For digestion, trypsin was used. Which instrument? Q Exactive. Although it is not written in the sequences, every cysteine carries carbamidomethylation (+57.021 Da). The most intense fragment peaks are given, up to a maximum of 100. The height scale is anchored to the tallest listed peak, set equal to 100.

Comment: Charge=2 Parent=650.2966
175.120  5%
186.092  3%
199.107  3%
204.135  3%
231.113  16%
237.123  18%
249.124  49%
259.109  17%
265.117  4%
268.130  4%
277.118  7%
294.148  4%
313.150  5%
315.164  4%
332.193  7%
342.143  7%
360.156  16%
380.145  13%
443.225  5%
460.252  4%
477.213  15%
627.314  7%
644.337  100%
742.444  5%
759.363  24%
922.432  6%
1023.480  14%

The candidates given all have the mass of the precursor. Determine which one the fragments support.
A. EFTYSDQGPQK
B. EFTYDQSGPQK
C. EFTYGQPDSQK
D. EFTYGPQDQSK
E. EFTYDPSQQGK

Choice E, EFTYDPSQQGK. b and y ions with a match: 4 for A, 5 for B, 4 for C, 4 for D and 8 for E.

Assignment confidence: almost certain, 99%
Fragment matches: y2 204.135 | internal TY-CO 237.123 | a2 249.124 | b2-H2O 259.109 | internal TY 265.117 | b2 277.118 | internal PSQ 313.150 | y3-NH3 315.164 | y3 332.193 | b3-H2O 360.156 | internal TYD 380.145 | y4-NH3 443.225 | y4 460.252 | y6-NH3 627.314 | y6 644.337 | y7 759.363 | y8 922.432 | y9 1023.480